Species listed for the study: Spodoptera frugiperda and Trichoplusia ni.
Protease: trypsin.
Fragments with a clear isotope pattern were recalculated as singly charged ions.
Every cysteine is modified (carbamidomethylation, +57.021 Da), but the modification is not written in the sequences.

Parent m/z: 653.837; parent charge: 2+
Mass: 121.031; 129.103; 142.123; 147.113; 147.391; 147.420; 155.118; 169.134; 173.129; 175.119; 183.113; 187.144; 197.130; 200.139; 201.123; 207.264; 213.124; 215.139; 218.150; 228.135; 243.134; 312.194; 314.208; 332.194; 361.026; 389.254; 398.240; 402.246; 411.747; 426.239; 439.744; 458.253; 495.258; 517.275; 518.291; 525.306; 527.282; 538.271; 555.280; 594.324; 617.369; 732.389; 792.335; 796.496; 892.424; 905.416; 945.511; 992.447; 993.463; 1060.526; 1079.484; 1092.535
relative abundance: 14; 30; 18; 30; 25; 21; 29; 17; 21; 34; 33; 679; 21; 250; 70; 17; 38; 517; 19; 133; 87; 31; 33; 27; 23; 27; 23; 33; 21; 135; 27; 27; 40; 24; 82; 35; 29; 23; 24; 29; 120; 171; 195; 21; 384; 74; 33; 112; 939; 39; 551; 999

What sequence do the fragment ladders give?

Precursor (2+) at m/z 653.837: neutral mass 1305.659 Da.

y series, reading in from the C-terminus, initial value water plus a proton (19.018):
y1 175.119: +156.101 = R
y3 389.254: +214.135 = a gap consistent with L/I + T
y4 518.291: +129.037 = E
y5 617.369: +99.078 = V
y6 732.389: +115.020 = D
y7 892.424: +160.035 = C(+57.02)
y8 993.463: +101.039 = T
y9 1092.535: +99.072 = V
Delta mass, final y ion to intact peptide (MH+): 214.13 = a gap consistent with L/I + T

Here is the b series, read from the N-terminus and starting from a proton (1.007):
b2 215.139: +214.132 = a gap consistent with L/I + T
b3 314.208: +99.069 = V

Combined: <214.132>VTCDVE<214.135>R. These steps give only the mass of each gap.

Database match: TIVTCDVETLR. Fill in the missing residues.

TI weighs 214.132, for the gap of 214.132.
TL weighs 214.132, for the gap of 214.135.
The whole peptide comes to 1305.660 Da, against 1305.659 measured.

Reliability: 99%
Fragment annotation:
1092.535  y9
993.463  y8
187.144  a2
215.139  b2
892.424  y7
732.389  y6
617.369  y5
518.291  y4
201.123  internal-VT
175.119  y1
314.208  b3
183.113  internal-VT-H2O
389.254  y3
173.129  internal-VT-CO
197.130  b2-H2O